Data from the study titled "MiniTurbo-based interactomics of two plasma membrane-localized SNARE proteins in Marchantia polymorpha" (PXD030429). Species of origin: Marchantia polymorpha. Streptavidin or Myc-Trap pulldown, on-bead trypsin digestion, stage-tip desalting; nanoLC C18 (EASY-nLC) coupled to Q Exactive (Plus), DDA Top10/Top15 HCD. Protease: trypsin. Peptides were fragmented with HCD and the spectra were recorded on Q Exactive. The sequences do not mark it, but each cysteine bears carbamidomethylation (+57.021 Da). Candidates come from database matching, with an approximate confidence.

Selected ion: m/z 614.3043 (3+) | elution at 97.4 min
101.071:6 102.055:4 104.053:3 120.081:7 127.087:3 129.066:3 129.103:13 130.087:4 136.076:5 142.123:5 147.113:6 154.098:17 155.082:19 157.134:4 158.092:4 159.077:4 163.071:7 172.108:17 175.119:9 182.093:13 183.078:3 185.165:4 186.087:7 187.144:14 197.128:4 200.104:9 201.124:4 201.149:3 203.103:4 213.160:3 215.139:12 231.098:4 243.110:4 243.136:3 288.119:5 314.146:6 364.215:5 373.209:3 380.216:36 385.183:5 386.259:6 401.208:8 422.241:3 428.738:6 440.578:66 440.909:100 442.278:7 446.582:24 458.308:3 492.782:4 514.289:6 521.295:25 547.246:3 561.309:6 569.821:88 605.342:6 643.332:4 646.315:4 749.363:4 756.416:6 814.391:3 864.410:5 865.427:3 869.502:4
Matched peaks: y1 at 147.113; y3 at 422.241; y12^2+ at 749.363; y14^2+ at 864.410; b2 at 215.139; y1-18 at 129.103; y1-17 at 130.087; y10-18^2+ at 646.315; b2-18 at 197.128; a2 at 187.144; imm(Q) at 101.071; imm(E) at 102.055; imm(F) at 120.081
Ranked matches:
#1 ITETSSLDEKWEFQK 90%
Calculated monoisotopic mass: 1839.8891 Da
Neutral mass: 1839.891 Da